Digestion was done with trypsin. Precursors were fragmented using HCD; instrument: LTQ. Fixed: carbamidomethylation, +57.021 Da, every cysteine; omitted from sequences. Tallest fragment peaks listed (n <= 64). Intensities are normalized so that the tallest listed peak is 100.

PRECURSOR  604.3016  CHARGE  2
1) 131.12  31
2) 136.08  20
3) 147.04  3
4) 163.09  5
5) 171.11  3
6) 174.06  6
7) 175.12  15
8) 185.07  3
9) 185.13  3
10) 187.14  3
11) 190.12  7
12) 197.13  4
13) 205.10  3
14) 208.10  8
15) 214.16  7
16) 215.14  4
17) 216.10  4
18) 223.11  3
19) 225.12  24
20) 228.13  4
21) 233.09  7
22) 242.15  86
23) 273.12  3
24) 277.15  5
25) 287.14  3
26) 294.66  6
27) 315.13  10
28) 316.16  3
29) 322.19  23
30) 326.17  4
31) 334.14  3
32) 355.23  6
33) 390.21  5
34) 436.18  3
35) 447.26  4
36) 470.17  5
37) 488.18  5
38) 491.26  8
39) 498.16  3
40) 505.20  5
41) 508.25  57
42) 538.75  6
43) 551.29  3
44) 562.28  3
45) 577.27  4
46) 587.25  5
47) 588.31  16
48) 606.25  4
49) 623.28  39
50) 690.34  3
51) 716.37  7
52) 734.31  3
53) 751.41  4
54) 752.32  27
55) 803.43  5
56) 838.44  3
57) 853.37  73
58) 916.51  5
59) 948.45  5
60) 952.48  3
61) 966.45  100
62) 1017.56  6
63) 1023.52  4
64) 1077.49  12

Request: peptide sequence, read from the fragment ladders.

In neutral form, the 2+ precursor at m/z 604.3016 has a mass of 1206.589 Da.

In the y series, reading runs from the C-terminus and begins at water plus a proton (19.018):
y1 175.12: +156.10 = R
y2 322.19: +147.07 = F
y? 508.25: +186.06 = tentatively W, or A + D, or E + G, order unknown
y? 623.28: +115.03 = tentatively D
y? 752.32: +129.04 = E
y? 853.37: +101.05 = T
y? 966.45: +113.08 = L/I
From the final y ion to the whole peptide (MH+): 241.15 = tentatively L/I + Q, order unknown

Series: b; read from: N-terminus; start: a proton (1.007):
b2 242.15: +241.14 = tentatively L/I + Q, order unknown
b3 355.23: +113.08 = L/I

From these steps alone: [241.14 Da]LTE[115.03 Da][186.06 Da]FR. L stands for leucine or isoleucine, which have the same mass.

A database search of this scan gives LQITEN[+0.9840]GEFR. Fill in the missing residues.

Gap 241.14 -> LQ (241.143)
Gap 115.03 -> N[+0.9840] (115.027)
Gap 186.06 -> GE (186.064)
Whole peptide: calculated 1206.588 Da, measured 1206.589.

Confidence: almost certain
What each peak is: 175.12 [y1], 322.19 [y2], 508.25 [y4], 623.28 [y5], 752.32 [y6], 853.37 [y7], 966.45 [y8], 242.15 [b2], 355.23 [b3], 606.25 [y5-NH3], 734.31 [y6-H2O], 948.45 [y8-H2O], 1077.49 [y9-NH3], 538.75 [y9-H2O(2+)], 225.12 [b2-NH3], 214.16 [a2], 187.14 [int. IT-CO], 197.13 [int. IT-H2O], 215.14 [int. IT], 334.14 [int. GEF]